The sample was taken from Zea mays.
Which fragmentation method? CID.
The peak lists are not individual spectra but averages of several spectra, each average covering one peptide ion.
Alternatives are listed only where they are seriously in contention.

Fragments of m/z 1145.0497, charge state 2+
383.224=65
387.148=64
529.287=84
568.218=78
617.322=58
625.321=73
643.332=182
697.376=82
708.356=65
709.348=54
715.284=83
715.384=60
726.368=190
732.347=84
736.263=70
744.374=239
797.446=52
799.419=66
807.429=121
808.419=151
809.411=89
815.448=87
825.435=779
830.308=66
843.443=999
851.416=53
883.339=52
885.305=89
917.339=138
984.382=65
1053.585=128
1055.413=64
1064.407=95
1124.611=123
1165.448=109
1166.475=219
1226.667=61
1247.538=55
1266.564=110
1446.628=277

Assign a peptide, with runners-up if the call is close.
VTSLQNTVPLATFSDFGDDVY, near certain

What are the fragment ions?
b4-H2O (383.22), internal GDDV (387.15), b5 (529.29), y5 (568.22), internal PLATFS (617.32), b6-H2O (625.32), b6 (643.33), y6 (715.28), b7-H2O (726.37), b7 (744.37), a8 (815.45), b8-H2O (825.44), y7 (830.31), b8 (843.44), y8 (917.34), b10 (1053.59), y9 (1064.41), b11 (1124.61), y10 (1165.45), y13 (1446.63)

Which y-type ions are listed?
y5, y6, y7, y8, y9, y10 and y13.

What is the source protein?
Polyamine oxidase 1 (MPAO1, O64411), residues 205 to 225.

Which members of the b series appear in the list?
b5, b6, b7, b8, b10 and b11.